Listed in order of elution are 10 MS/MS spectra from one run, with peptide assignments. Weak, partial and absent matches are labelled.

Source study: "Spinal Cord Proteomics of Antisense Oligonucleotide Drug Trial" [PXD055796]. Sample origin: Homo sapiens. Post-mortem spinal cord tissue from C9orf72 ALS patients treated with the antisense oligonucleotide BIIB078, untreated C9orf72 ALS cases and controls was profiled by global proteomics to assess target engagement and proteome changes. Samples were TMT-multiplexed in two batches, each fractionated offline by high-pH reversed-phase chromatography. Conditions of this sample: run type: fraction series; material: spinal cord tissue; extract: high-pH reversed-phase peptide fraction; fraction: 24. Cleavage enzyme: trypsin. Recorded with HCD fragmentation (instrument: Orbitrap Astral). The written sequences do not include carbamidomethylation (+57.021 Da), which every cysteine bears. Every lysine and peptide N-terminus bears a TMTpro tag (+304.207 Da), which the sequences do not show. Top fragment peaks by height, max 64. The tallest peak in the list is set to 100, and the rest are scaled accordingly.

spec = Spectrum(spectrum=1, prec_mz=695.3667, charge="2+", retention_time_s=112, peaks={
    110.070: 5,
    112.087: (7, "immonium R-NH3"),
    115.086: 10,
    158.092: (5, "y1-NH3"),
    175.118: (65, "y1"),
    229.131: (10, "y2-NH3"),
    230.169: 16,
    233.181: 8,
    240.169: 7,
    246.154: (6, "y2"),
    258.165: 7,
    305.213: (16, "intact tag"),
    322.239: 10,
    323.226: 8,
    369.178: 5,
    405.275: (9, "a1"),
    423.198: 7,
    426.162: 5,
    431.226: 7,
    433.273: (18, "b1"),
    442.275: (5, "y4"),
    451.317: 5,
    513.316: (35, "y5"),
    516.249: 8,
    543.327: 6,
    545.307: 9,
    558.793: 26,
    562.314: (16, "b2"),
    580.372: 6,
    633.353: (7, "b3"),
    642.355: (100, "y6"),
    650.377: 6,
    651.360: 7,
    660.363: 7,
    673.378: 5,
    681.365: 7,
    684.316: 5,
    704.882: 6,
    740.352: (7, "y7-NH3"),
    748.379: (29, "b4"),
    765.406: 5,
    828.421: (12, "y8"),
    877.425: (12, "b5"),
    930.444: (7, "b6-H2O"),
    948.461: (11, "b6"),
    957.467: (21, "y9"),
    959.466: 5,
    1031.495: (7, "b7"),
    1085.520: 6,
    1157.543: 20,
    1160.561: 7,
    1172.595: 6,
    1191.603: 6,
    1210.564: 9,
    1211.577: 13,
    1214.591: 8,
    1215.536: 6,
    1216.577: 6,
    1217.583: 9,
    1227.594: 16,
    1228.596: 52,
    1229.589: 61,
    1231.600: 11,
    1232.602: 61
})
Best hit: QEADEAT[-18.0106]LAR (90%)
Formula: C52[13C]7H97N15[15N]2O21
Mass error: -2.3 ppm
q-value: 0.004

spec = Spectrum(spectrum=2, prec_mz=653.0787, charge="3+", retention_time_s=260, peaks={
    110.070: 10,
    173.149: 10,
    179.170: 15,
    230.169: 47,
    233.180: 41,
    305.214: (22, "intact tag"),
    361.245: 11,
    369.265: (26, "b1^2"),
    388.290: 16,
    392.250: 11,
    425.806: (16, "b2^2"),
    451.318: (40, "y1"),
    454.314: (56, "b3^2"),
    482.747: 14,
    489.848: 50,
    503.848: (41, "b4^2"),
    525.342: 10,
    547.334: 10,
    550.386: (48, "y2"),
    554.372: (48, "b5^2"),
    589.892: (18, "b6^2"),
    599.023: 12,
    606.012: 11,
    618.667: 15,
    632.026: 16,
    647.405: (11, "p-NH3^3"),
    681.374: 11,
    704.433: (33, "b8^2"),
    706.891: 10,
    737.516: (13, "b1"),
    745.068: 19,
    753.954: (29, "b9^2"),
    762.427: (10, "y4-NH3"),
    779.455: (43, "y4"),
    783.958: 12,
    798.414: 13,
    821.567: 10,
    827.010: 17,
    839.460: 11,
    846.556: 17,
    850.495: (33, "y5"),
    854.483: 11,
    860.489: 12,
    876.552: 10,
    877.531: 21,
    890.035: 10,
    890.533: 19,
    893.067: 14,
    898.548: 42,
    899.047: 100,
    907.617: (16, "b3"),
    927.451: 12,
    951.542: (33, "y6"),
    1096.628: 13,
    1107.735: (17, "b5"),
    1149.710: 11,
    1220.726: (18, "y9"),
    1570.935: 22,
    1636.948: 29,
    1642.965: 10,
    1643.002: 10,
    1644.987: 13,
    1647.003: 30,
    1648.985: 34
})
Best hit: KLGVTANDVK (99%)
Formula: C69[13C]21H156N16[15N]6O24
Mass error: -2.4 ppm
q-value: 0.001
Termini: one end was not made by the enzyme

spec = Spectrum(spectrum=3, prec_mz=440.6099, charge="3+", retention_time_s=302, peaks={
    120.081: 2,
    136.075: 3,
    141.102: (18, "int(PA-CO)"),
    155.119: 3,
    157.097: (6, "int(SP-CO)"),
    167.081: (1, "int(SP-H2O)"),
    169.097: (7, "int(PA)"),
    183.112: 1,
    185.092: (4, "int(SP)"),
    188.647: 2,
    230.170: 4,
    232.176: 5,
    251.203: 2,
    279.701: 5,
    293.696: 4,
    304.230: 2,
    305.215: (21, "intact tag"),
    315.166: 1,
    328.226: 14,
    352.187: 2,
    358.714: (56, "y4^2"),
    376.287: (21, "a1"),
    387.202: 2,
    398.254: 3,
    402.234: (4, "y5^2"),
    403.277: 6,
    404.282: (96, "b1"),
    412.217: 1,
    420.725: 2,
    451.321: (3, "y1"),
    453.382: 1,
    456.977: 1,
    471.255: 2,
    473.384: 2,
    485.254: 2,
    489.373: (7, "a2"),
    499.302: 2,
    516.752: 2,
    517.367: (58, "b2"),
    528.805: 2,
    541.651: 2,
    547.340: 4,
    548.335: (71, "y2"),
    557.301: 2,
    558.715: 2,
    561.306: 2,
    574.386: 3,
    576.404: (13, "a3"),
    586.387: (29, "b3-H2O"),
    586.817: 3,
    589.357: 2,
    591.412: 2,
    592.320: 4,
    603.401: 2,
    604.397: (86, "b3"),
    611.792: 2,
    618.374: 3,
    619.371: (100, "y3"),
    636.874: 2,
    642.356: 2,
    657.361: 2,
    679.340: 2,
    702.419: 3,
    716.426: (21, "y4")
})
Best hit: VLSPAD[-18.0106]K (90%)
Formula: C48[13C]14H104N10[15N]4O16
Mass error: -2.1 ppm
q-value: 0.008

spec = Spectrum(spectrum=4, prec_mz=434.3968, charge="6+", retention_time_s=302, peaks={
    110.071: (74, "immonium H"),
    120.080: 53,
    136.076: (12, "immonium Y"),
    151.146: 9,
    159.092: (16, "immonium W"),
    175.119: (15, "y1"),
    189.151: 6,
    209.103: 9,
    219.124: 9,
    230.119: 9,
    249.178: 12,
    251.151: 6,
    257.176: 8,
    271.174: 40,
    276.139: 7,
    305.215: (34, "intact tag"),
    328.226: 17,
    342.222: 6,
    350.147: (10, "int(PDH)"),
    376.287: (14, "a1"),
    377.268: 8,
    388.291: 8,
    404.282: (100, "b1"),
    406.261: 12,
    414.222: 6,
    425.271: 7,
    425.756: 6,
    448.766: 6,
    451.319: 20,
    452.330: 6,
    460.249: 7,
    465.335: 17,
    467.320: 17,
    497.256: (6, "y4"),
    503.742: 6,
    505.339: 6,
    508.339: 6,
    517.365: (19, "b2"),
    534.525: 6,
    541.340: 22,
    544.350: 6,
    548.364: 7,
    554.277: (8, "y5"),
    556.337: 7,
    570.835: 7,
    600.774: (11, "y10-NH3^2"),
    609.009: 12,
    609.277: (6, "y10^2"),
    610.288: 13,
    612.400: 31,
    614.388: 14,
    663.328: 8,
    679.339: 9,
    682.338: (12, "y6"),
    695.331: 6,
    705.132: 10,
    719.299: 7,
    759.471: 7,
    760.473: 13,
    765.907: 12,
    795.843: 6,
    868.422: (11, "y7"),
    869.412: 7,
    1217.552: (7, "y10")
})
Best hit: VILAHIHYMPDHWQGNAHR selected as M+2 (90%)
Formula: C112[13C]7H176N34[15N]2O28S
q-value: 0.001

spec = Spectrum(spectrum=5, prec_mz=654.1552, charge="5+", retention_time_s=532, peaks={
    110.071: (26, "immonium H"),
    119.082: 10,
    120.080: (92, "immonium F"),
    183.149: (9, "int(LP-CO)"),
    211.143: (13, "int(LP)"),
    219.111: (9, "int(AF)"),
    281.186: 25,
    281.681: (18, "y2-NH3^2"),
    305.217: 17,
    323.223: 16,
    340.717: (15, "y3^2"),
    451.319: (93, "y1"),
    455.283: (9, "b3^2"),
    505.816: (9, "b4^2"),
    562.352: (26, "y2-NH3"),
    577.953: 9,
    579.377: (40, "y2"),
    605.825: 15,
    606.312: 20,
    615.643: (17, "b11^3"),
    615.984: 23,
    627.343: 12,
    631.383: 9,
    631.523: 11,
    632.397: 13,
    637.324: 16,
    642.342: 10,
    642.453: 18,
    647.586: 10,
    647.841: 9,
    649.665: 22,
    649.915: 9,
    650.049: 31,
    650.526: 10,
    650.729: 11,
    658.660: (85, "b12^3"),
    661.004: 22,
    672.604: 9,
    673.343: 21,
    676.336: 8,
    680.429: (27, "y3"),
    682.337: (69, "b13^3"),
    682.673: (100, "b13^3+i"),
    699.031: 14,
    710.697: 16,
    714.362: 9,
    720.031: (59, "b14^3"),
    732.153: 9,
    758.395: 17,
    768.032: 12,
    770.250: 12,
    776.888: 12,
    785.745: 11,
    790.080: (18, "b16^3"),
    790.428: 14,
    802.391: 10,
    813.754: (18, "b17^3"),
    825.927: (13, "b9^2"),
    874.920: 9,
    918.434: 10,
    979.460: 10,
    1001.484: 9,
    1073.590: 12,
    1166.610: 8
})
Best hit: KGDTFSCM[+15.9949]VGHEALPLAFTQK selected as M+1 (98%)
Formula: C127[13C]21H236N30[15N]6O41S2
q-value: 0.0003

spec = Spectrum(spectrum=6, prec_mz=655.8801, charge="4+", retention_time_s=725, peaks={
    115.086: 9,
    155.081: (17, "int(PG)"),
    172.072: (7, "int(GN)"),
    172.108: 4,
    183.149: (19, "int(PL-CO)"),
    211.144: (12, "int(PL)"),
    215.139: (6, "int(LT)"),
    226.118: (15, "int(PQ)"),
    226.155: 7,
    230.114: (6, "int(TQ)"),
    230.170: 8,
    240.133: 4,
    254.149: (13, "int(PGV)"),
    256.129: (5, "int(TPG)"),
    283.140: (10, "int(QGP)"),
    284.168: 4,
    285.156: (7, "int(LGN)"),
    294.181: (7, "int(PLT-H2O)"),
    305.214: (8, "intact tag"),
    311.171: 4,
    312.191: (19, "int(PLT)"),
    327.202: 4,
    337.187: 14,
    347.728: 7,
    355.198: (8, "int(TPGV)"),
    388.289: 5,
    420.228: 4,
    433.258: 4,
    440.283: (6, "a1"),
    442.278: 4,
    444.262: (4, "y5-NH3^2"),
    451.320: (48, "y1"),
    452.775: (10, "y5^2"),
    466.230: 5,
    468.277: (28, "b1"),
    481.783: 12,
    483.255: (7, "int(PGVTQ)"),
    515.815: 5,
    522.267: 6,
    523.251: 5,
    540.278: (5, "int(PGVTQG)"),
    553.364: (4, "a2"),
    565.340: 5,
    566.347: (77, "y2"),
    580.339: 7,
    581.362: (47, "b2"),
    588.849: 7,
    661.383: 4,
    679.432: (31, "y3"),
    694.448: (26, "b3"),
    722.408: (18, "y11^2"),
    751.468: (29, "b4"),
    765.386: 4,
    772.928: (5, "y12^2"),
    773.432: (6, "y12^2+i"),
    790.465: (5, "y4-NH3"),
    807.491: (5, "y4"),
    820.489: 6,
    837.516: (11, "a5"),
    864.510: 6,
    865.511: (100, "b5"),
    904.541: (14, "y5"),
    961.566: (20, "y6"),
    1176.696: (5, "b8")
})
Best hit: YILGNPLTPGVTQGPQIDK selected as M+1 (99%)
Formula: C107[13C]14H197N25[15N]4O34
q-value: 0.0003

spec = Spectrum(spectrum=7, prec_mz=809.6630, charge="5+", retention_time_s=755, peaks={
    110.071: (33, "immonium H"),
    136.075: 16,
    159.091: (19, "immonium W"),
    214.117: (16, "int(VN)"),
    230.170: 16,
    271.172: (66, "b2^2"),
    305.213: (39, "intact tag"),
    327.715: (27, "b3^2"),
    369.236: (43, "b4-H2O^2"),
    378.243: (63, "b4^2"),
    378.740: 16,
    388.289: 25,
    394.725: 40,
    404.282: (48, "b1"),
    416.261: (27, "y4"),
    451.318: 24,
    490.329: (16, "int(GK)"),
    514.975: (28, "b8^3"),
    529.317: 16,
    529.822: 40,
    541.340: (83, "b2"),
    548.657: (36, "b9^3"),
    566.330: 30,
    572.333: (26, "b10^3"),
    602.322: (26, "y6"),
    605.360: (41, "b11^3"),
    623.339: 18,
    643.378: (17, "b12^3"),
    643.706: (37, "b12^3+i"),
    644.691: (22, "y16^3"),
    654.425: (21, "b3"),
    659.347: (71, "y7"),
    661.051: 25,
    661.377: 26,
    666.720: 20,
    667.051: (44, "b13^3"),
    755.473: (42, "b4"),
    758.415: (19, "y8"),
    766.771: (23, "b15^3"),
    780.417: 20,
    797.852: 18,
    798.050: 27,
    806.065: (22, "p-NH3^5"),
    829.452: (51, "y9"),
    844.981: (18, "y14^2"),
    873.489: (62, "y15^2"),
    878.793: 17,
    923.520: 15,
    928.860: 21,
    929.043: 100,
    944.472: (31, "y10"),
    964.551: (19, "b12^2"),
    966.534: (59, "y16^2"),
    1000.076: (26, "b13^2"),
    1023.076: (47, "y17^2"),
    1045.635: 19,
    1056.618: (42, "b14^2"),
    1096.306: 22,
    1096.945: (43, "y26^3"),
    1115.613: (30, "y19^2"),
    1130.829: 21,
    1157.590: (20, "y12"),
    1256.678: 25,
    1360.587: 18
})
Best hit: VHLTPEEKTAVNALWGKVNVDAVGGEALGR selected as M+1 (99%)
Formula: C162[13C]21H299N43[15N]6O52
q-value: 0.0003

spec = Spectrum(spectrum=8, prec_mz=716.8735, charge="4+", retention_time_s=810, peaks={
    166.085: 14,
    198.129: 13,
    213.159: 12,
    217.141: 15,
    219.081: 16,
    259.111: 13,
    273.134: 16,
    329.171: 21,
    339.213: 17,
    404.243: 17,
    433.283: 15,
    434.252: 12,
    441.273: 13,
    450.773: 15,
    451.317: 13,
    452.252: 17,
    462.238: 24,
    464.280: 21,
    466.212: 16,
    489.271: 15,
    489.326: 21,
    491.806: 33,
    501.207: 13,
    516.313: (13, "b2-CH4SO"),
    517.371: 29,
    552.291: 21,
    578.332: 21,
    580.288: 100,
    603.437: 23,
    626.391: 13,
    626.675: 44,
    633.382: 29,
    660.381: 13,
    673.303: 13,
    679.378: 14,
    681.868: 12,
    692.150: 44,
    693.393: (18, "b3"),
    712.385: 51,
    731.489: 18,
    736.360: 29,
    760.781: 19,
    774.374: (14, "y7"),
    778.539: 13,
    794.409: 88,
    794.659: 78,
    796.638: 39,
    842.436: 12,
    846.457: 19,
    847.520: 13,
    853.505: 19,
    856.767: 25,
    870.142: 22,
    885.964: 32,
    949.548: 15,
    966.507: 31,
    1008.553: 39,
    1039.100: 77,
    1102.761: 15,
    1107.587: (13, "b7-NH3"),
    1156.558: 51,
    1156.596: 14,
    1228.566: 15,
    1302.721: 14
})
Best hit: QM[+15.9949]LVNAFTEQILPHFSTEGPQR selected as M+1 (25%); or CYGYMERHINEIRTAVDK selected as M+1 (10%); or other (65%)

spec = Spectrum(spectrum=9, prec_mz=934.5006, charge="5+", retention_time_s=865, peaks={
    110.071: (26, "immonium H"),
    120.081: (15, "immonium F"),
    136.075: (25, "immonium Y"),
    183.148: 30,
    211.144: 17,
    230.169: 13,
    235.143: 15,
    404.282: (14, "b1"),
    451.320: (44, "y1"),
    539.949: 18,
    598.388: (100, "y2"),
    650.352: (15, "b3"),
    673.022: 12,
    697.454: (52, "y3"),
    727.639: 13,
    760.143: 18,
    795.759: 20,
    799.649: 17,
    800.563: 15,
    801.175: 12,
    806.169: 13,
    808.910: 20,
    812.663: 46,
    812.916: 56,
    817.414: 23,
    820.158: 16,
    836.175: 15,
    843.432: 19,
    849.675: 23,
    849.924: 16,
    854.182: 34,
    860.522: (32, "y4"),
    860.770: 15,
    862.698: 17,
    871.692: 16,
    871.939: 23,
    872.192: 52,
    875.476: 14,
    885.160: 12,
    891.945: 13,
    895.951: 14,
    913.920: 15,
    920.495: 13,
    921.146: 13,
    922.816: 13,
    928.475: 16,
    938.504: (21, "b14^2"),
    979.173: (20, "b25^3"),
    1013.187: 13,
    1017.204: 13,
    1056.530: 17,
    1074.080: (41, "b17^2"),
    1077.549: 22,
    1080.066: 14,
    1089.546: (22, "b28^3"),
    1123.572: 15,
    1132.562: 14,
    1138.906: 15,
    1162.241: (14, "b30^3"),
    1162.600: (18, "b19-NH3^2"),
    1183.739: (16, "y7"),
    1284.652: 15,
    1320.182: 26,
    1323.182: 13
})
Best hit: VMDRPGNYVEPTIVTGLGHDASIAHTETFAPILYVFK selected as M+1 (90%)
Formula: C202[13C]14H334N48[15N]4O60S
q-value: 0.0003

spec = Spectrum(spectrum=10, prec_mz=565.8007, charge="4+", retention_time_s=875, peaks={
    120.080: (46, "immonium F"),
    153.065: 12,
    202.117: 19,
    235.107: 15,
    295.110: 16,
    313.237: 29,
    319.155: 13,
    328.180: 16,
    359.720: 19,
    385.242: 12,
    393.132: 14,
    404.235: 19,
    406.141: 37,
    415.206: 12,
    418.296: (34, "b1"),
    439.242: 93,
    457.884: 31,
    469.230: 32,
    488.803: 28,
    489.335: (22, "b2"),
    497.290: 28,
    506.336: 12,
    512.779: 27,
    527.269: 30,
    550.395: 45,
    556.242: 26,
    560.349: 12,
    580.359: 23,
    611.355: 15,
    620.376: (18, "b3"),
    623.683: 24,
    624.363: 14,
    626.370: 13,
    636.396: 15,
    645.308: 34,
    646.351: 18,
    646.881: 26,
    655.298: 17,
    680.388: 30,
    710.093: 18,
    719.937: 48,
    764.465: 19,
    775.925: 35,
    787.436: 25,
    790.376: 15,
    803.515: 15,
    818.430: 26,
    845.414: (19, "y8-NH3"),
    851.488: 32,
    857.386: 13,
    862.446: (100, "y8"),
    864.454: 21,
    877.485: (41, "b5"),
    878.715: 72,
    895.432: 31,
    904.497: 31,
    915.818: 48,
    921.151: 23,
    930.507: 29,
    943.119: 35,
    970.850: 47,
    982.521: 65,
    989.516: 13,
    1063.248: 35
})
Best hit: LAMQEFM[+15.9949]ILPVGAESFR selected as M+1 (45%); or other (55%)